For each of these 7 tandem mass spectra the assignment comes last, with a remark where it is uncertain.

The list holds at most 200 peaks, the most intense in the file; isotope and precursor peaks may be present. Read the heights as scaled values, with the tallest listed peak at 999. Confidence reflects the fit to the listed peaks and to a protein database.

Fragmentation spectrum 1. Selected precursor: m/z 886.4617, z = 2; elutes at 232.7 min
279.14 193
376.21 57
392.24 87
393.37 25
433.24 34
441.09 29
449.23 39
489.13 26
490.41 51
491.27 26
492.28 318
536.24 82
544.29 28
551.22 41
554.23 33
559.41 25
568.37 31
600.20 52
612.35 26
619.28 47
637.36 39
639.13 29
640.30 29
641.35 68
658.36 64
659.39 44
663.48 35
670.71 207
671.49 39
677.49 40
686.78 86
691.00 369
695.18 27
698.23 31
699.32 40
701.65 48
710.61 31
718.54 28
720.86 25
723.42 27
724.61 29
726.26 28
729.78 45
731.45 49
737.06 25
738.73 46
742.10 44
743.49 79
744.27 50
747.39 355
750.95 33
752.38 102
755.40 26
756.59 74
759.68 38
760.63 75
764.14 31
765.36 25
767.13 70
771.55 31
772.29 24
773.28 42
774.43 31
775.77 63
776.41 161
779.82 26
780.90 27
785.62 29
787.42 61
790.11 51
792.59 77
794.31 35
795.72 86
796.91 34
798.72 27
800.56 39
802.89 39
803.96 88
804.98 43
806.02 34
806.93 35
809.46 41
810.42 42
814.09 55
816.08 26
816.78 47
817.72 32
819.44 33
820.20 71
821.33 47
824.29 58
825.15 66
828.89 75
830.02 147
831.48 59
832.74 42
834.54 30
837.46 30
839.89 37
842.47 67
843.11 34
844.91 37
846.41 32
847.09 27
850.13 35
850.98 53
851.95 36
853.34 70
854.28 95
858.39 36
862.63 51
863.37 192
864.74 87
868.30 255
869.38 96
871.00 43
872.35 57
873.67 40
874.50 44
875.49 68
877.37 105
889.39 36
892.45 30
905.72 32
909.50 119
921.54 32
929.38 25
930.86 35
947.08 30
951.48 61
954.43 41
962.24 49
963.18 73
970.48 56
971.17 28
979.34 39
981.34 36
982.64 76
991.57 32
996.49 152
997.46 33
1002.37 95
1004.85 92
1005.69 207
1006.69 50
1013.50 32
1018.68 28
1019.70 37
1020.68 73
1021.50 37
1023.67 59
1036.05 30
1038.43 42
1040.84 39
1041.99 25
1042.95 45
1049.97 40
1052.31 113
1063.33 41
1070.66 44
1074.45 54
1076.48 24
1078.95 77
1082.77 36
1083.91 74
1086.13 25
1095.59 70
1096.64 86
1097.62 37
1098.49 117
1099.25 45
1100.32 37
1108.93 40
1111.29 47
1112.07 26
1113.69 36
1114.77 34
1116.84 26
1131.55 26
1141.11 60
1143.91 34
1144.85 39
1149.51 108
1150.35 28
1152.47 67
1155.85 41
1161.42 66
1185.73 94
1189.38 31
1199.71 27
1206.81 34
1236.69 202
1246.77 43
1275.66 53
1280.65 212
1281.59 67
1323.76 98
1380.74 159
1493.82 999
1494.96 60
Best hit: (tmt)-YVPYGPVM(ox)EVLPY
How sure: 0.99
Other possibilities: none
Mass error: -1.0 ppm
Precursor neutral mass: 1770.909 Da
Residues whose order the peaks leave open: Y1-V2, P3-Y4, P6-V7, M8-V10, P12-Y13
Annotation: y2 (279.14); y3 (392.24); b2 (492.28); b4 (752.38); b5 (809.46); p-H2O++ (877.37); b7 (1005.69); b7 13C (1006.69); y11 (1280.65); b10 (1380.74); b11 (1493.82); b11 13C (1494.96)

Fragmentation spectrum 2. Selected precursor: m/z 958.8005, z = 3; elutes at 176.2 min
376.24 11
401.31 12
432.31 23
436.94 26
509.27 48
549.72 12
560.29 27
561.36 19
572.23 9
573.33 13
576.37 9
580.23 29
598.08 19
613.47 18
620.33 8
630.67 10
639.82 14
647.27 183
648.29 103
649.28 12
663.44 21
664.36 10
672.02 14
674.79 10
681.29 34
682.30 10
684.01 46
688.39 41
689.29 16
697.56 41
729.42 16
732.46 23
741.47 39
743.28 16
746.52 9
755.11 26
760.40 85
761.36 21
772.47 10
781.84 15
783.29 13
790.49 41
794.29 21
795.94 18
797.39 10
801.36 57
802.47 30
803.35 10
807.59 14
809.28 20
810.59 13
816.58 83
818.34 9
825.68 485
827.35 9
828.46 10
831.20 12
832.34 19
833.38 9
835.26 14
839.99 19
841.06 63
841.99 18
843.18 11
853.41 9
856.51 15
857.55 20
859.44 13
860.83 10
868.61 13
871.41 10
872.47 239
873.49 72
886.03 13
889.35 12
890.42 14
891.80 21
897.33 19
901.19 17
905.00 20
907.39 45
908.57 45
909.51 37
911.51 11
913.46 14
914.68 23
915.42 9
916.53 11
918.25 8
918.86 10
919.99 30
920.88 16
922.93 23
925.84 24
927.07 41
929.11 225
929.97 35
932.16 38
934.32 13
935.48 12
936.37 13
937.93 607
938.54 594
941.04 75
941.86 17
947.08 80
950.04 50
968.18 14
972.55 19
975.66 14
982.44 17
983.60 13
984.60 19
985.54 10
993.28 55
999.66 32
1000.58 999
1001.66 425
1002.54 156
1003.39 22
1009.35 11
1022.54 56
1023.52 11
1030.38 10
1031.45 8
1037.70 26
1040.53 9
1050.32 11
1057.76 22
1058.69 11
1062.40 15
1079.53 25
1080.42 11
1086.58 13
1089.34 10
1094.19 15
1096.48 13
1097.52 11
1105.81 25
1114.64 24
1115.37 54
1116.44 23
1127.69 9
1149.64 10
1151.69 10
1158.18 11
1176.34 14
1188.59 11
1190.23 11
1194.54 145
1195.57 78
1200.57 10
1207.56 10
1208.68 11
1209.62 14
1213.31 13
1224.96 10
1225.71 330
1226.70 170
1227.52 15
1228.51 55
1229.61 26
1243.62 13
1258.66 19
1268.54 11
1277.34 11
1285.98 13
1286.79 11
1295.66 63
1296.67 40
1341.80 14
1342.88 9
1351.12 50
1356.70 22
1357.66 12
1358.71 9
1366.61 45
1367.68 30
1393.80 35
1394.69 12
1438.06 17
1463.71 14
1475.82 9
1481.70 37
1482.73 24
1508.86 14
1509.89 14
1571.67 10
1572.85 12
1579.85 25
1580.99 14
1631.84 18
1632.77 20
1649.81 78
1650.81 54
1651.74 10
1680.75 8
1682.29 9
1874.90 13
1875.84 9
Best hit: (tmt)-LTEDLAQPQPADATN(deam)GDFLSQQER
How sure: 0.98
Other possibilities: none
Mass error: -3.0 ppm
Precursor neutral mass: 2873.380 Da
Residues whose order the peaks leave open: L1-D4, P8-Q9, P10-A11, Q22-R24
Annotation: y3 (432.31); y4 (560.29); y5 (647.27); y5 13C (648.29); y12++ (684.01); b4 (688.39); b4 13C (689.29); y13++ (741.47); y6 (760.40); y6 13C (761.36); b13++ (790.49); b5 (801.36); b5 13C (802.47); y15-H2O++ (816.58); y15++ (825.68); b14++ (841.06); b6 (872.47); b6 13C (873.49); y7 (907.39); b16++ (927.07); y17-H2O++ (929.11); y17++ (937.93); b7 (1000.58); b7 13C (1001.66); y8 (1022.54); y8 13C (1023.52); y19++ (1037.70); y9 (1079.53); y9 13C (1080.42); b19++ (1114.64); y10 (1194.54); y10 13C (1195.57); b9 (1225.71); b9 13C (1226.70); y11 (1295.66); y11 13C (1296.67); y12 (1366.61); y12 13C (1367.68); b11 (1393.80); b11 13C (1394.69); y13 (1481.70); y13 13C (1482.73); b13 (1579.85); b13 13C (1580.99); y15 (1649.81); y15 13C (1650.81)

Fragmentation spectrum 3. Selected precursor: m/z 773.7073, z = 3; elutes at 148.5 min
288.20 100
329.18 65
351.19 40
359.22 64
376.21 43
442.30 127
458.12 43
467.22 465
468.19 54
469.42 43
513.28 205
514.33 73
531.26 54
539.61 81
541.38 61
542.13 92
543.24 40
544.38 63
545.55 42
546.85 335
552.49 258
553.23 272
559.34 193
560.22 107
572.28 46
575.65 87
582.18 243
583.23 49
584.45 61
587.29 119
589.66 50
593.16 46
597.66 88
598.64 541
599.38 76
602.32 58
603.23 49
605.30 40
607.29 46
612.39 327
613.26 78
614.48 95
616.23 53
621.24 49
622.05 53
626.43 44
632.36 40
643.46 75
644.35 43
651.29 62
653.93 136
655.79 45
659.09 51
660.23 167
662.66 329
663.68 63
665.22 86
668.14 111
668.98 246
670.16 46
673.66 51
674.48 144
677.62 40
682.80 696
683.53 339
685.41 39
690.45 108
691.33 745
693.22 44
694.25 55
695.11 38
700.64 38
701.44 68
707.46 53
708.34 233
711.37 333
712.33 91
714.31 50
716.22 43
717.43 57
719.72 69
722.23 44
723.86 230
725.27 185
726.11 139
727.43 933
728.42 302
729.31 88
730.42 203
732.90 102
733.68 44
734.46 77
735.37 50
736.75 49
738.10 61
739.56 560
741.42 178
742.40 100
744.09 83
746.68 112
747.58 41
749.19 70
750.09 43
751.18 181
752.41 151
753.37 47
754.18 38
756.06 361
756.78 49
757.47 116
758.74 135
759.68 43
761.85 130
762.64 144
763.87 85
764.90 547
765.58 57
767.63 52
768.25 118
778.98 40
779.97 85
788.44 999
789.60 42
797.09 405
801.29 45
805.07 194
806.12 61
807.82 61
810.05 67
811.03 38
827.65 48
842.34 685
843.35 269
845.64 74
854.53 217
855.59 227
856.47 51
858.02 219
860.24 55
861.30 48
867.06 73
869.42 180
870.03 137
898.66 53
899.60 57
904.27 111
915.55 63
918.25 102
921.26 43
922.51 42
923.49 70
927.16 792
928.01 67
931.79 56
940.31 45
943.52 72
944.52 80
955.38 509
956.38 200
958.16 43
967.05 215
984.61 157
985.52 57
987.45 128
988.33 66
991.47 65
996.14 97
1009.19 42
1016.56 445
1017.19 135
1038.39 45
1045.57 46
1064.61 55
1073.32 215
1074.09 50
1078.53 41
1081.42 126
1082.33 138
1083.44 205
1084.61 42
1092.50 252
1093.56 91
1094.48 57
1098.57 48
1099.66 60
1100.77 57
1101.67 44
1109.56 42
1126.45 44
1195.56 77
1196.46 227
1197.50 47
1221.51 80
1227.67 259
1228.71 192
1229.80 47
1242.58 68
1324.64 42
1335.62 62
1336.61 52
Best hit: (tmt)-VLAVN(deam)QENEHLMEDYER
How sure: 0.95
Other possibilities: none
Mass error: -2.2 ppm
Precursor neutral mass: 2318.100 Da
Residues whose order the peaks leave open: Y15-E16
Annotation: b1 (329.18); b2 (442.30); y3 (467.22); y3 13C (468.19); b3 (513.28); b3 13C (514.33); y8++ (546.85); y4 (582.18); y4 13C (583.23); b4 (612.39); b4 13C (613.26); b9++ (614.48); b10++ (682.80); y5 (711.37); y5 13C (712.33); b5 (727.43); b5 13C (728.42); b11-H2O++ (730.42); y11++ (732.90); b11++ (739.56); y12++ (797.09); b12++ (805.07); y6 (842.34); y6 13C (843.35); y13++ (854.53); b6 (855.59); b6 13C (856.47); b13++ (869.42); b14++ (927.16); y7 (955.38); y7 13C (956.38); b7 (984.61); b7 13C (985.52); y16++ (996.14); b16++ (1073.32); y8 (1092.50); y8 13C (1093.56); b8 (1098.57); y9 (1221.51); b9 (1227.67); b9 13C (1228.71); y10 (1335.62); y10 13C (1336.61)

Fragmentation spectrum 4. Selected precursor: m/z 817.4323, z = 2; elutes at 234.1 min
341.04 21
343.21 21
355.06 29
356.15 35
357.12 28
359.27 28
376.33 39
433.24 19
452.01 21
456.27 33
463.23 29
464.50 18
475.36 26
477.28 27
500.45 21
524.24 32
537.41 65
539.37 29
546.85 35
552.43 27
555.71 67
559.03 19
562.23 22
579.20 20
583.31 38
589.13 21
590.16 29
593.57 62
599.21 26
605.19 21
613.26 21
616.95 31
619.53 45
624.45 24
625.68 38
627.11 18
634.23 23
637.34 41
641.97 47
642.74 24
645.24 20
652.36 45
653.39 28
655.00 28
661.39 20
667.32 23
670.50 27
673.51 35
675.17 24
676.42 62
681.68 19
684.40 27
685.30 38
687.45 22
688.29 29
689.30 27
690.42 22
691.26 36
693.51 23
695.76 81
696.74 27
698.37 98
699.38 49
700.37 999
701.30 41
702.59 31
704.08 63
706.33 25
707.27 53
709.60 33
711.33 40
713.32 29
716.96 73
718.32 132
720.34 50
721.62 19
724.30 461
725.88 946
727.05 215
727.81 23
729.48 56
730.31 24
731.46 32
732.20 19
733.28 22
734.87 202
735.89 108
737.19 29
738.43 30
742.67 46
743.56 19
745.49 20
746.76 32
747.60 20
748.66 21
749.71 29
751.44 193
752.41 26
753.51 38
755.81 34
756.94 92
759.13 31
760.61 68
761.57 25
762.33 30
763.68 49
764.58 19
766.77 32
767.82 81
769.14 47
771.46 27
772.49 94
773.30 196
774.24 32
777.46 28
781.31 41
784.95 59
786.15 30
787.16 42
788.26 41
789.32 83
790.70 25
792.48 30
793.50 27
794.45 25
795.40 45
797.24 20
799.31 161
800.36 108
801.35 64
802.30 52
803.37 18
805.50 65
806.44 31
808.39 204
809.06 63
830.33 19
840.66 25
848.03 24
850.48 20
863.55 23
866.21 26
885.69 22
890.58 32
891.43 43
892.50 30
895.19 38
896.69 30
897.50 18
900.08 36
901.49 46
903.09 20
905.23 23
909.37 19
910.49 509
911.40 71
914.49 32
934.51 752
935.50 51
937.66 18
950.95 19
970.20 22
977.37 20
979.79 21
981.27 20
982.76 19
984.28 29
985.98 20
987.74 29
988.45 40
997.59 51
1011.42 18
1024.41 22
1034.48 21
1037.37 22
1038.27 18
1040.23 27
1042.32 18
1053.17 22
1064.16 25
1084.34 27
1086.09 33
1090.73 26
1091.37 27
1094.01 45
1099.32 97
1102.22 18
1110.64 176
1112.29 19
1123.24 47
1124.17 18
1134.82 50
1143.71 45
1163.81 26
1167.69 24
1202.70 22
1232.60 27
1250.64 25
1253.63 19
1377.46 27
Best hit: (tmt)-GNEGIPISIGDSVF
How sure: 0.50
Other possibilities: none
Precursor neutral mass: 1632.850 Da
Annotation: y5 (524.24); y6 (637.34); b5 (700.37); b5 13C (701.30); y7-H2O (706.33); y7 (724.30); p-H2O++ (808.39); b7 (910.49); b7 13C (911.40); y9 (934.51); y9 13C (935.50); b8 (997.59); b9 (1110.64); b10 (1167.69)

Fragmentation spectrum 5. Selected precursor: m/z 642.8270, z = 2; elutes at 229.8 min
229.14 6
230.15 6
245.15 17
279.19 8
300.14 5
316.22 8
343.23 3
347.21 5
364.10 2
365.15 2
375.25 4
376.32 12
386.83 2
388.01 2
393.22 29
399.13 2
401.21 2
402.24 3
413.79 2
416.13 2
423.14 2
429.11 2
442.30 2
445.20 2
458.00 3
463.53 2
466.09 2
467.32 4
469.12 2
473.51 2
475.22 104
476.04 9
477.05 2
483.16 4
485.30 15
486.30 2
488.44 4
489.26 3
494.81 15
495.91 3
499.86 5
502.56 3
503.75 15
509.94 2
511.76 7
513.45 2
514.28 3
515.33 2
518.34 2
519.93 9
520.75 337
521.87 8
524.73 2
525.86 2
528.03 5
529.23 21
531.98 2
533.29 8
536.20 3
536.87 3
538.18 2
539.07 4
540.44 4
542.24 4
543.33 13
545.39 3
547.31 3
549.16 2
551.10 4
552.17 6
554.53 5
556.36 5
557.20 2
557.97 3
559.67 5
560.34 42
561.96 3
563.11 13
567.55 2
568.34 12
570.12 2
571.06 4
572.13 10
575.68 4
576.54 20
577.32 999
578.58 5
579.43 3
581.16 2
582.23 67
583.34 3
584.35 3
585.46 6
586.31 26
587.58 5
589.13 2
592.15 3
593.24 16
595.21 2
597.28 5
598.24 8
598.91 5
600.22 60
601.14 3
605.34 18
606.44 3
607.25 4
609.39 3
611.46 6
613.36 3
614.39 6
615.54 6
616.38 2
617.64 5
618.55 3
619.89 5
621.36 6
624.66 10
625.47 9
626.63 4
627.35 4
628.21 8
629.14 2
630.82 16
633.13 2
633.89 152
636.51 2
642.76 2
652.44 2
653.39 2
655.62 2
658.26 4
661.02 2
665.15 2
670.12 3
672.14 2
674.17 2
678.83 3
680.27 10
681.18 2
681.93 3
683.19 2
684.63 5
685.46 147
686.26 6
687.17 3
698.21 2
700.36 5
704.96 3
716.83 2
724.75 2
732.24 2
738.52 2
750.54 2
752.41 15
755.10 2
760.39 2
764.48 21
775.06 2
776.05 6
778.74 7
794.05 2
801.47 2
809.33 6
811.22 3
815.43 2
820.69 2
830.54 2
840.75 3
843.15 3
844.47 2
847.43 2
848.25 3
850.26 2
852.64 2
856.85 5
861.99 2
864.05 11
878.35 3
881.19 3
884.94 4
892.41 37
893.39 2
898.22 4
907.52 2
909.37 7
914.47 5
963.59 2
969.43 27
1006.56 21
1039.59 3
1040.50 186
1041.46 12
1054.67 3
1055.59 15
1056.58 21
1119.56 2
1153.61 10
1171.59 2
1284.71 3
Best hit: (tmt)-YPDFGC(cam)ALL
How sure: 0.99
Other possibilities: none
Mass error: -2.2 ppm
Precursor neutral mass: 1283.639 Da
Residues whose order the peaks leave open: P2-C6
Annotation: b1 (393.22); a3 (577.32); p-H2O++ (633.89); y8 (892.41); y8 13C (893.39); b6 (969.43); b7 (1040.50); b7 13C (1041.46)

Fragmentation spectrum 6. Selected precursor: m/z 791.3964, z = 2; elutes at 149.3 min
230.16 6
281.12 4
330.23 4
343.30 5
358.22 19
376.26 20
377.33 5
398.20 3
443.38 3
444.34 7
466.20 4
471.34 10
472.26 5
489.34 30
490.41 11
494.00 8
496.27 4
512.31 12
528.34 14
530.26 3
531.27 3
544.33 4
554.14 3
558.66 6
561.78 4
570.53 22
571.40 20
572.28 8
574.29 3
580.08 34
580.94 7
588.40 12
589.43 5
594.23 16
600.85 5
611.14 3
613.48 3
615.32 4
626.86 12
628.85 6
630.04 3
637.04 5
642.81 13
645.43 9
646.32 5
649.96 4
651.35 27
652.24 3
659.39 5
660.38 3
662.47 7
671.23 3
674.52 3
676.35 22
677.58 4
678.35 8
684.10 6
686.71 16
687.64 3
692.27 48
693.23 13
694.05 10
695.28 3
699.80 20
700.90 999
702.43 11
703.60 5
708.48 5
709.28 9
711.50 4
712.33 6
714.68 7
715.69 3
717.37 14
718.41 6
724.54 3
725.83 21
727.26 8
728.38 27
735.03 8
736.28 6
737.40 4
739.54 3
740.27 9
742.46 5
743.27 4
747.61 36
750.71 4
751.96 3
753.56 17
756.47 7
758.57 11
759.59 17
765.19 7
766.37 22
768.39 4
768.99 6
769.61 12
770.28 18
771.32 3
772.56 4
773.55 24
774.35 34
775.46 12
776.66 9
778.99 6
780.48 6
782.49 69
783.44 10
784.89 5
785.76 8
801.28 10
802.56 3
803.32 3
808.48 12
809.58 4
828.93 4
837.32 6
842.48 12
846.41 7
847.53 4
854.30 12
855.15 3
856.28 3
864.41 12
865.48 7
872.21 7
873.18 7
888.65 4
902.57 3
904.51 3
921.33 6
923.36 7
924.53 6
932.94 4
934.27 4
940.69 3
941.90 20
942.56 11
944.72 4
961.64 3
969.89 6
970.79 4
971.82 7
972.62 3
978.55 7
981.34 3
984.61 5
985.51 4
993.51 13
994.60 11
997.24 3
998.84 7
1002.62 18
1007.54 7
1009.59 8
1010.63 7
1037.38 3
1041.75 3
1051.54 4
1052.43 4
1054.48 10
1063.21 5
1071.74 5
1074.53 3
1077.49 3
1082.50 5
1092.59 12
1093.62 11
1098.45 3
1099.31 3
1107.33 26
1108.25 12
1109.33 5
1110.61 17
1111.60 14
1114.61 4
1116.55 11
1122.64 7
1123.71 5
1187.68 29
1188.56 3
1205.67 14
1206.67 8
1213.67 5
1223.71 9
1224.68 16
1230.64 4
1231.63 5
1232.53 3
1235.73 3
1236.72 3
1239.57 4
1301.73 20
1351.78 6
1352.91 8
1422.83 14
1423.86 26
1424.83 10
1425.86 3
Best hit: (tmt)-LGQSLNC(cam)NANVY
How sure: 0.90
Other possibilities: none
Mass error: -2.4 ppm
Precursor neutral mass: 1580.778 Da
Residues whose order the peaks leave open: L1-L5, N6-A9, V11-Y12
Annotation: b5 (728.38); p-H2O++ (782.49); b9 (1187.68); b9 13C (1188.56); b10 (1301.73)

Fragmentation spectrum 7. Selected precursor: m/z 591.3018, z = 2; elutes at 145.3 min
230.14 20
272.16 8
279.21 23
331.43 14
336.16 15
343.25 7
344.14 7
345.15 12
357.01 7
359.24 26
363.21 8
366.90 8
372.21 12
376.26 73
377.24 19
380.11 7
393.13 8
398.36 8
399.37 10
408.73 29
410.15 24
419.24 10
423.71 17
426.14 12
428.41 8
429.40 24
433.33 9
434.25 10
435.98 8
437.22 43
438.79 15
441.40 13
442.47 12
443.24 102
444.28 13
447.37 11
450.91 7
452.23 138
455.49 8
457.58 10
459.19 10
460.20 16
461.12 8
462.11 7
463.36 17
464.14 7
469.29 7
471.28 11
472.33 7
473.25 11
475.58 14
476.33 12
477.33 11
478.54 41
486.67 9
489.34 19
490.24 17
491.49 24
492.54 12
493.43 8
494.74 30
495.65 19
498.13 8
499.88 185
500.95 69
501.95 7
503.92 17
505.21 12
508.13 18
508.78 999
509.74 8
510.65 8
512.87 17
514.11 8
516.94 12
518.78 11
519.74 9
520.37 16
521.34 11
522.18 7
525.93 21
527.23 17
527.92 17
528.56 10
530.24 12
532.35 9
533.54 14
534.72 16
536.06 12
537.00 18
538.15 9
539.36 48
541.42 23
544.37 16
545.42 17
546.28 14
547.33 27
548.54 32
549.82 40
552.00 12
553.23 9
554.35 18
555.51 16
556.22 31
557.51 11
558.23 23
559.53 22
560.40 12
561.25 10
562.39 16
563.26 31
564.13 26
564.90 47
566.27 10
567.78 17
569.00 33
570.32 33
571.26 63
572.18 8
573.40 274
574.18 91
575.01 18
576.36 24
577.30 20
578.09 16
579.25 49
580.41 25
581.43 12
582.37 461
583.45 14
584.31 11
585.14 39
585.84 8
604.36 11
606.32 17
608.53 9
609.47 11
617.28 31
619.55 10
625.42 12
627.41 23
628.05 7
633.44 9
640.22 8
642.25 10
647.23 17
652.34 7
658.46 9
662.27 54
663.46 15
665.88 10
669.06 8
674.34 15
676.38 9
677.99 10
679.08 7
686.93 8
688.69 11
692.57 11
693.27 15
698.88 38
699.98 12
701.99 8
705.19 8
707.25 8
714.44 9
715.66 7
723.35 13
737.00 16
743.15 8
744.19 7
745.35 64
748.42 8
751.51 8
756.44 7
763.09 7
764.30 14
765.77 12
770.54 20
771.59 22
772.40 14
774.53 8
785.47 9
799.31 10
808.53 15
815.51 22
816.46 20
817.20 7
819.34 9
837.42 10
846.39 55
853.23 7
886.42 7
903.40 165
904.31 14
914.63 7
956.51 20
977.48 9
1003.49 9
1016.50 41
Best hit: (tmt)-DGSQQTGLF
How sure: 0.99
Other possibilities: none
Mass error: -3.1 ppm
Precursor neutral mass: 1180.589 Da
Residues whose order the peaks leave open: D1-Q4
Annotation: y2 (279.21); y4 (437.22); y5-H2O (547.33); p-H2O++ (582.37); b4 (617.28); b5 (745.35); b6 (846.39); b7 (903.40); b7 13C (904.31); b8 (1016.50)

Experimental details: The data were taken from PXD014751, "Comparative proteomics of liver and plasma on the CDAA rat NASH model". Material from Rattus norvegicus was analysed. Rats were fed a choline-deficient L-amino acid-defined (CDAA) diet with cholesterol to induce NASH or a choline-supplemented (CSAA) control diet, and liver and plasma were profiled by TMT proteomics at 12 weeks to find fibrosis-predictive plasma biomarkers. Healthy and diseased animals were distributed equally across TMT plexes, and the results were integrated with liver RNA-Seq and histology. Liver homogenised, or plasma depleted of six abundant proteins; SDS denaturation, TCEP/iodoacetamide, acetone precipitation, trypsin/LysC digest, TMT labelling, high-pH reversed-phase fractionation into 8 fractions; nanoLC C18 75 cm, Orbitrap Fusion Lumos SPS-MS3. Sample conditions: strain: Han Wistar (RjHan:WI); time: 12 weeks on diet; diet: CDAA and CSAA animals mixed in one TMT plex. Protease used: trypsin. The spectra come from Orbitrap Fusion Lumos, and fragmentation was by CID. Fragment tolerance: 0.5 m/z.